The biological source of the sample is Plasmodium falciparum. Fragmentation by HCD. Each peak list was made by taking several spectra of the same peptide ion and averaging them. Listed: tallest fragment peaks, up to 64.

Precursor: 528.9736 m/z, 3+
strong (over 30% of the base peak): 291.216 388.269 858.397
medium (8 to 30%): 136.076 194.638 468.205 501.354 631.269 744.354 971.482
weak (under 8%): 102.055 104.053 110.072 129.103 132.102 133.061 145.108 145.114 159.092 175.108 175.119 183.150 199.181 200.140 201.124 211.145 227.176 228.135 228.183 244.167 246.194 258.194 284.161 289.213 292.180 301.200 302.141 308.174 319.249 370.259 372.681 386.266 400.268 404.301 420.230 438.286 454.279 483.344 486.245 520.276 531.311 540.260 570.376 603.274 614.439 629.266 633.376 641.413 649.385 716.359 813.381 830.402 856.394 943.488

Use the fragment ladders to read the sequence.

At charge 3+, a precursor m/z of 528.9736 gives a neutral mass of 1583.899 Da.

y ions read from the C-terminal end; the starting point is water plus a proton (19.018):
y1 291.216: +272.198 = K(+144.10)
y2 388.269: +97.053 = P
y3 501.354: +113.085 = L/I
y4 614.439: +113.085 = L/I
What remains between the final y ion and the whole peptide (MH+)? 970.47 = unidentified residues

b fragments, read from the N-terminus, starting with one proton (1.007):
b1 308.174: +307.167 = Y with the terminal +144.10
b(n) 468.205: +160.031 = maybe C + G; order not shown
b(n) 631.269: +163.064 = Y
b(n) 744.354: +113.085 = L/I
b(n) 858.397: +114.043 = N
b(n) 971.482: +113.085 = L/I

What the steps support is [+144.1021]-Y(160.031 Da)YLNLLLPK[+144.1021]; they leave the rest open. Leu and Ile weigh the same, so both are written L.

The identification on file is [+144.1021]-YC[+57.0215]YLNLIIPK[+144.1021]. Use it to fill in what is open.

- C[+57.0215]: calculated 160.031, observed 160.031
Peptide mass: 1583.899 Da (calculated).

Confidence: very strong
Matched peaks: 136.076 = immonium Y; 145.108 = cleaved tag; 183.150 = int. IP-CO; 194.638 = y2++; 199.181 = int. LI-CO; 200.140 = int. LN-CO; 211.145 = int. IP; 227.176 = int. LI; 228.135 = int. LN; 291.216 = y1; 308.174 = b1; 370.259 = y2-H2O; 388.269 = y2; 468.205 = b2; 483.344 = y3-H2O; 501.354 = y3; 603.274 = a3; 614.439 = y4; 631.269 = b3; 716.359 = a4; 744.354 = b4; 830.402 = a5; 858.397 = b5; 943.488 = a6; 971.482 = b6